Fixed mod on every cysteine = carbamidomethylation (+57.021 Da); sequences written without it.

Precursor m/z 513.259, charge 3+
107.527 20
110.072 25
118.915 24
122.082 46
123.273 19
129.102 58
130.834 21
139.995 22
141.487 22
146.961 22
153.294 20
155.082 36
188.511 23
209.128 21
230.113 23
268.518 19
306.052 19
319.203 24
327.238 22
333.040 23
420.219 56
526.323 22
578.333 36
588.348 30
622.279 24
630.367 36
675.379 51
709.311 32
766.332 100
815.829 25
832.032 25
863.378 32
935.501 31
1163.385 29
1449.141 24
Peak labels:
* 420.219 = y4
* 622.279 = y6
* 709.311 = y7
* 766.332 = y8
* 863.378 = y9
* 588.348 = b6
* 675.379 = b7
* 209.128 = b2-NH3
Best candidate: KPPPPASPGSSDSSAR
Confidence: 0.90
Chemical formula: C64H104N20O24
Monoisotopic mass: 1536.7532 Da
Share of listed intensity explained: 33%
Bond coverage: 6 of 15
Protein's organism: Mus musculus
Measured neutral mass: 1536.755 Da
Order taken from the database: K1-A6, S11-D12, S13-R16

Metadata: Species listed for the study: Homo sapiens and Mus musculus. Conditions of this sample: strain: C2 myotubes; material: myotube lysate pull-down eluate (gel band). Proteins were proteolysed with trypsin. The experiment used Q Exactive as its mass spectrometer. The software merged each recognised isotope cluster into one peak at charge 1.